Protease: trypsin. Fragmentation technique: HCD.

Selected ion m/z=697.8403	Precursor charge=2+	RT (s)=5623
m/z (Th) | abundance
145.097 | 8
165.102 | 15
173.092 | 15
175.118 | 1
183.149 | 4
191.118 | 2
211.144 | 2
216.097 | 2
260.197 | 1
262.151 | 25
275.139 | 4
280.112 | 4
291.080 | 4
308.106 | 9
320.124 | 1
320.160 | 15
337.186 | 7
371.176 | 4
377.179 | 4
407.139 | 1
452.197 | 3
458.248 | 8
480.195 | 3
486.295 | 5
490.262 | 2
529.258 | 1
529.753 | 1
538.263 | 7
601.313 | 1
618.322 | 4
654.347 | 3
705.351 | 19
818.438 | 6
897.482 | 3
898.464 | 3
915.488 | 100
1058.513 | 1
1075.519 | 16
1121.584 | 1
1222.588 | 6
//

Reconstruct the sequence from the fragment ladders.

Converting the precursor at m/z 697.8403 (2+) to neutral mass gives 1393.666 Da.

The y ions, taken from the C-terminus, build up from water plus a proton (19.018):
y1 175.118: +156.100 = R
y2 262.151: +87.033 = S
y3 377.179: +115.028 = D
y4 490.262: +113.083 = L/I
y5 618.322: +128.060 = Q
y6 705.351: +87.029 = S
y7 818.438: +113.087 = L/I
y8 915.488: +97.050 = P
y9 1075.519: +160.031 = C(+57.02)
y10 1222.588: +147.069 = F
Spacing between the final y ion and MH+: 172.09 = a mass that would fit A + T

b series | from N-terminus | start H+ (1.007):
b2 173.092: +172.085 = a mass that would fit A + T
b3 320.160: +147.068 = F
b4 480.195: +160.035 = C(+57.02)

Putting the steps together: <172.085>FC[+57.0215]PLSQLDSR. This is not a full sequence. Any L could be I.

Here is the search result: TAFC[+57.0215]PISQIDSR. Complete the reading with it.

Gap 172.085 -> TA (172.085)
Calculated mass 1393.666 Da; observed 1393.666 Da.

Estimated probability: 0.99
Fragment assignments: y1 = 175.118, y2 = 262.151, y3 = 377.179, y4 = 490.262, y5 = 618.322, y6 = 705.351, y7 = 818.438, y8 = 915.488, y8++ = 458.248, y9 = 1075.519, y9++ = 538.263, y10 = 1222.588, b2 = 173.092, b3 = 320.160, b4 = 480.195, y8-H2O = 897.482, y8-NH3 = 898.464, y9-H2O++ = 529.258, y9-NH3++ = 529.753, a2 = 145.097, a4 = 452.197, internal PI-CO = 183.149, internal PI = 211.144, internal SQ = 216.097, internal FC[+57.0215]-CO = 280.112, internal FC[+57.0215] = 308.106, internal C[+57.0215]PI = 371.176, internal PISQID = 654.347